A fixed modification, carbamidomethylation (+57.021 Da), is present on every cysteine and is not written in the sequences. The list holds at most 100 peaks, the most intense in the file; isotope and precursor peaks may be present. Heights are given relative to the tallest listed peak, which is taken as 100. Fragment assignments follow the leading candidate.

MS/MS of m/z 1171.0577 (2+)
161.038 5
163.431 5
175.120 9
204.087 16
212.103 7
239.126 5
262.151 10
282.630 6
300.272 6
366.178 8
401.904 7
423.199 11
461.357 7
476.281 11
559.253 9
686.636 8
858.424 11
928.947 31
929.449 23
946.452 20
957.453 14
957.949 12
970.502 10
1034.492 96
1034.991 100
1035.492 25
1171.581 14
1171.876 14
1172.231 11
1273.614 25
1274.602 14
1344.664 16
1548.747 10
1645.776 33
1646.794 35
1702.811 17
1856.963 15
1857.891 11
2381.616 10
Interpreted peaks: y(1) 175.120, internal-PGG 212.103, y(2) 262.151, internal-PGGPG 366.178, internal-PGGPGG 423.199, y(4) 476.281, y(18) 2+ 928.947, y(18) 2+ 13C 929.449, y(19) 2+ 957.453, y(19) 2+ 13C 957.949, y(8) 970.502, y(21) 2+ 1034.492, y(21) 2+ 13C 1034.991, y(21) 2+ 13C2 1035.492, y(11) 1273.614, y(12) 1344.664, y(14) 1548.747, y(15) 1645.776, y(16) 1702.811
Possible peptides:
1. DASPGGPGGPGFASTDISMYTLSR 0.99
Mods: none
Theoretical neutral mass: 2340.0692 Da
Mass error: +13.5 ppm
Intensity explained: 67%
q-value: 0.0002
Protein match: Voltage-dependent calcium channel gamma-8 subunit (Cacng8, Q8VHW2)
Protein positions: 288-311
Organism: Mus musculus
Residues whose order the peaks leave open: D1-S3, P4-G5, P7-G8, G11-F12, S14-D16, I17-Y20, T21-L22

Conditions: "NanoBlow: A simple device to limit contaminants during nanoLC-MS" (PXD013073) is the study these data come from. The sample was taken from Mus musculus. Whole mouse brain lysed in SDC, reduced/alkylated, trypsin digested, HLB-SPE cleanup; Easy-nLC 1000 with 7 cm C18-AQ column, 12 or 120 min gradients, Q Exactive positive mode, top-15 DDA HCD. Sample details: material: brain tryptic digest; dose: 100 ng peptide injected. Digestion: trypsin. Measured on Q Exactive (HCD).